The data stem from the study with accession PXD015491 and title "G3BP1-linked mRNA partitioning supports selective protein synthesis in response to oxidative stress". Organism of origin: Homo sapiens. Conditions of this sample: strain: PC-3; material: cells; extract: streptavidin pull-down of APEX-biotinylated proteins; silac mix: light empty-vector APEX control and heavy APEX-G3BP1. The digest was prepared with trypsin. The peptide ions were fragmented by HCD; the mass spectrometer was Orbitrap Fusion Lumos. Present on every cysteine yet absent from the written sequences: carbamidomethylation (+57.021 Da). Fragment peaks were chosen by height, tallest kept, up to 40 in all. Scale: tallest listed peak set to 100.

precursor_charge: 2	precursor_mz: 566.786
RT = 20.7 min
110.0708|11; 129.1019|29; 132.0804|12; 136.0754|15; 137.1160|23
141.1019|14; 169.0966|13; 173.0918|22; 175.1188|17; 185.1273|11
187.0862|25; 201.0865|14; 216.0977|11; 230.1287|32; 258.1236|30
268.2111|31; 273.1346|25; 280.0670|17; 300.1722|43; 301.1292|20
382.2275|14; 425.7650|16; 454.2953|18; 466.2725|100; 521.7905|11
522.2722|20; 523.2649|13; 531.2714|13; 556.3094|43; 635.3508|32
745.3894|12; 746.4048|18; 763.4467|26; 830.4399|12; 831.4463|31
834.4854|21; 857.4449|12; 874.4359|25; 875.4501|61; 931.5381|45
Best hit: AWEEYYK(+8.01)K(+8.01) [99%]
Explained intensity: 23%
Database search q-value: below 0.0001
Observed mass: 1131.557 Da
Order not fixed by the main ion series: E4-Y5, Y6-K8
Assignments: 454.30 is y3, 746.40 is y5, 875.45 is y6, 531.27 is y7++, 258.12 is b2, 137.12 is y1-H2O, 857.44 is y6-H2O, 230.13 is a2, 136.08 is immonium Y